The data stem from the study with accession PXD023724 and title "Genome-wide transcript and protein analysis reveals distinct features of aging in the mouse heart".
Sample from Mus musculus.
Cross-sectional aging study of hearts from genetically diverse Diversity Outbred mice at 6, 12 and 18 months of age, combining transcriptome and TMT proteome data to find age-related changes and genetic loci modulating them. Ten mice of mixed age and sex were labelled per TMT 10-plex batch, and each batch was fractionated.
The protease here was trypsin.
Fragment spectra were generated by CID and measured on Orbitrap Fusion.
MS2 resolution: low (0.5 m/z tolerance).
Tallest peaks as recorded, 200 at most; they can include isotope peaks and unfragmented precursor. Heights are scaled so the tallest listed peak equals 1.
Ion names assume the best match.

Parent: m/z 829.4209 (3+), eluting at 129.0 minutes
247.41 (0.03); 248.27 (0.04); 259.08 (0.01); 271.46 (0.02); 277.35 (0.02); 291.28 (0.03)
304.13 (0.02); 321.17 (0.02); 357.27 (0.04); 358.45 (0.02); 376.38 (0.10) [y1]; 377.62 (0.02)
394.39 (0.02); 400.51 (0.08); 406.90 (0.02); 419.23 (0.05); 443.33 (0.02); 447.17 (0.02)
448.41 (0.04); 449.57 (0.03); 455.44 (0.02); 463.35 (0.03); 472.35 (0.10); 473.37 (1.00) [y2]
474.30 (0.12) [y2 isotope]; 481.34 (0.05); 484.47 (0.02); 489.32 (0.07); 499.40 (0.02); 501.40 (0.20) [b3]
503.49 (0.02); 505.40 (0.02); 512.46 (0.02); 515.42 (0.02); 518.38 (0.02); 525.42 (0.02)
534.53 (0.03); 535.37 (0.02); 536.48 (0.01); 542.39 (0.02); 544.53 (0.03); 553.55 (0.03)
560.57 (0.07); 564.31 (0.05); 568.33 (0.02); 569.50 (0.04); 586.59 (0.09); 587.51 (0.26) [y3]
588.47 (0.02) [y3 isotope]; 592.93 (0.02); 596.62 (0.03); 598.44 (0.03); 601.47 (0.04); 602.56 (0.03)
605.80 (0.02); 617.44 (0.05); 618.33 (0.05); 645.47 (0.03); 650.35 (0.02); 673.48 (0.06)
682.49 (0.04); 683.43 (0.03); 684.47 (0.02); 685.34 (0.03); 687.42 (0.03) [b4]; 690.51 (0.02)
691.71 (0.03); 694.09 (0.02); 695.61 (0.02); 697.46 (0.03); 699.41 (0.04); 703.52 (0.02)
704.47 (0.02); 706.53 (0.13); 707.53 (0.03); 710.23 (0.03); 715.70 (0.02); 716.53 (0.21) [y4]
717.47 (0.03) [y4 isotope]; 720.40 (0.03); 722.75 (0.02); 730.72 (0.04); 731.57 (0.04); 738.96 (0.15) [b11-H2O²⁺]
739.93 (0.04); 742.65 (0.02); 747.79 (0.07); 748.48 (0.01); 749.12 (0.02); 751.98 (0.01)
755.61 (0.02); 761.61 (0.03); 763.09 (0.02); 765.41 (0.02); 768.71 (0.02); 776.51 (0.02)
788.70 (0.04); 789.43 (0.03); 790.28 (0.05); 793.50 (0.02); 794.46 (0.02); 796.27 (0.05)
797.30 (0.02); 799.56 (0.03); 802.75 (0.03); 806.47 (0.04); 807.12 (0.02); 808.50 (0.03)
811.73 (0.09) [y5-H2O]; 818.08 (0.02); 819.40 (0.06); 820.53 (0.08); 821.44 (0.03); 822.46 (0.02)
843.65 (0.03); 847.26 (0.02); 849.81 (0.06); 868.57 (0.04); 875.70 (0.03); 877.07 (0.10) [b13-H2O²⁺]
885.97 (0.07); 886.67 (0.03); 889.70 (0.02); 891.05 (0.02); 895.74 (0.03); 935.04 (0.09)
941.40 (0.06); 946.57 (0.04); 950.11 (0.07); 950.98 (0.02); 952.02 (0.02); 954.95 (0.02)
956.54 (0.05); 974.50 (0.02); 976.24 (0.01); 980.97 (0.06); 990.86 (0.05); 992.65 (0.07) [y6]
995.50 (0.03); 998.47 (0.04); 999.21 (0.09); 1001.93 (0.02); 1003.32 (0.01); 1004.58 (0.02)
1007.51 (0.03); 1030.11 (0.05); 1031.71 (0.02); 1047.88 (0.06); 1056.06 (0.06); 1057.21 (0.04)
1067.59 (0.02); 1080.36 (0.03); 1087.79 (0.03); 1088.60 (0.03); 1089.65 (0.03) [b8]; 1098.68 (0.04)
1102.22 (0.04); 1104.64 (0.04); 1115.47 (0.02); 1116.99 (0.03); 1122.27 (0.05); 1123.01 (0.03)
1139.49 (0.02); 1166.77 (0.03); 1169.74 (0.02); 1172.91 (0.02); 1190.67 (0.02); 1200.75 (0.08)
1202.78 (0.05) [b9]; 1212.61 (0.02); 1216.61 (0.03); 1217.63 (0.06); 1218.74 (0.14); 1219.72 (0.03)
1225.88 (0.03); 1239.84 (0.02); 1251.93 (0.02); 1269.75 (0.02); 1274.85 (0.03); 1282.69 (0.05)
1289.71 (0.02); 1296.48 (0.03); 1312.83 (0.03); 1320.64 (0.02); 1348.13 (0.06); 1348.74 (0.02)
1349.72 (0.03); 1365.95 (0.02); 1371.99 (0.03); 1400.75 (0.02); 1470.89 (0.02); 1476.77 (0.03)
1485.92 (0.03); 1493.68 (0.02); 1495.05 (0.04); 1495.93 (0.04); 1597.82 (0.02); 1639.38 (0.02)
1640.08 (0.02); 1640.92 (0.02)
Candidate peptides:
- [TMT6plex]-GITWGEDTLM[Dioxidation]EYLENPK[TMT6plex] (prob. 45%)
- [TMT6plex]-GITW[Dioxidation]GEDTLMEYLENPK[TMT6plex] (prob. 35%)
These differ only in where the modification sits.
Precursor neutral mass: 2485.241 Da